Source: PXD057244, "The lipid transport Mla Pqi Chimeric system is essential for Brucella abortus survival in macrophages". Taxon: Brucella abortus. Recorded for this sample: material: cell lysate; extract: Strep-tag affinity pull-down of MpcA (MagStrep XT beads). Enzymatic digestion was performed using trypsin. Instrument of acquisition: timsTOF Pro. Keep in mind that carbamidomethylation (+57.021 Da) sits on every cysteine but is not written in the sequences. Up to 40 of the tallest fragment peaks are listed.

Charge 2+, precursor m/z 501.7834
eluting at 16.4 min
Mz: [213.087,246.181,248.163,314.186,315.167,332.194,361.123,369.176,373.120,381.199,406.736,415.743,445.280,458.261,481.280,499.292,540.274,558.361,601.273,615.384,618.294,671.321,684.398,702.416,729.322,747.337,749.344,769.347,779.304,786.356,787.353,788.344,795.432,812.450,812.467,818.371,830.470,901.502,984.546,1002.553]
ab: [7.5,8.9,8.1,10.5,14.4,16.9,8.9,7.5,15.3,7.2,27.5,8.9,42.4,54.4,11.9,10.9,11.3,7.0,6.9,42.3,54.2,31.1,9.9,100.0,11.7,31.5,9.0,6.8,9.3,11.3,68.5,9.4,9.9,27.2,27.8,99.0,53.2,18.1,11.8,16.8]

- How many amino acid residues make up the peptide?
  Residue count: 10.

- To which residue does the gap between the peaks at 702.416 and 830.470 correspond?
  The match is glutamine (Q): gap 128.054, residue mass 128.059.

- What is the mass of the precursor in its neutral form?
  1001.552 Da, from (m/z − 1.00728) × 2.

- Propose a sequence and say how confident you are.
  {"TAQSGLLQGK": 0.99}

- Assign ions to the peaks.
  702.42 y7 | 830.47 y8 | 445.28 y4 | 615.38 y6 | 812.47 y8-H2O | 406.74 y8-H2O(2+) | 901.50 y9 | 332.19 y3 | 315.17 y3-NH3 | 540.27 b6-H2O | 684.40 y7-H2O | 415.74 y8(2+) | 558.36 y5
Likely interfering peptide: ALAECPDVK [z=2] - 246.18 y2 | 458.26 y4 | 618.29 y5 | 747.34 y6 | 818.37 y7